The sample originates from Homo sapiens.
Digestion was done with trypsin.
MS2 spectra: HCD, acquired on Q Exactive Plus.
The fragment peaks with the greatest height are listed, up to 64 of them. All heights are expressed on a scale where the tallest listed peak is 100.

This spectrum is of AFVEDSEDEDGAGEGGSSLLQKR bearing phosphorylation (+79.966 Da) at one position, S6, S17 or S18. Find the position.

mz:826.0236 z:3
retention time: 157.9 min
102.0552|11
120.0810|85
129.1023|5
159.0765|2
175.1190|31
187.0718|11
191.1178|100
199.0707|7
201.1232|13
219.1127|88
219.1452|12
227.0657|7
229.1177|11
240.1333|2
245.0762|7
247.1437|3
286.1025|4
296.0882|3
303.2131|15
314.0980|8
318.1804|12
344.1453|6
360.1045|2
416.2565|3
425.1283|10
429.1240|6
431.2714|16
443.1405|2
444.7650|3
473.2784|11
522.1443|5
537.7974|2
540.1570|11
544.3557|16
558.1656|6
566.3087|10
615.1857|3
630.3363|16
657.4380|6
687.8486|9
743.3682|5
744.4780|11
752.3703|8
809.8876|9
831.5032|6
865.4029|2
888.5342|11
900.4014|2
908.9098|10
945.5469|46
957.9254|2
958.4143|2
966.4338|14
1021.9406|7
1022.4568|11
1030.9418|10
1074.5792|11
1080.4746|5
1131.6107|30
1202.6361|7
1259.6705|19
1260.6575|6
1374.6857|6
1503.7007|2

The observation of y9 at 945.5469, y11 at 1131.6107 and y13 at 1259.6705 is consistent with S6 and inconsistent with S17. The site that agrees with y9 at 945.5469, y11 at 1131.6107 and y13 at 1259.6705 is S6 and not S18. Result: site S6, AFVEDS[Phospho]EDEDGAGEGGSSLLQKR.

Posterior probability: 99%
Annotation:
imm(E): 102.06
imm(F): 120.08
internal GE-CO: 159.08
y1: 175.12
internal GE: 187.07
a2: 191.12
internal SL: 201.12
b2: 219.11
internal ED-H2O: 227.07
internal VE: 229.12
internal ED: 245.08
internal FV: 247.14
y2: 303.21
b3: 318.18
internal VED: 344.15
internal DED: 360.10
y7++: 416.26
y3: 431.27
y8++: 444.77
y9++: 473.28
y10++: 537.80
y4: 544.36
y11++: 566.31
y13++: 630.34
y5: 657.44
y14++: 687.85
y15-H2O++: 743.37
y6: 744.48
y15++: 752.37
y16++: 809.89
y7: 831.50
y17-H2O++: 865.40
y8: 888.53
y18-H3PO4++: 908.91
y9: 945.55
y19-H3PO4++: 966.43
y20-H3PO4++: 1030.94
y10: 1074.58
y21-H3PO4++: 1080.47
y11: 1131.61
y12: 1202.64
y13: 1259.67
y14: 1374.69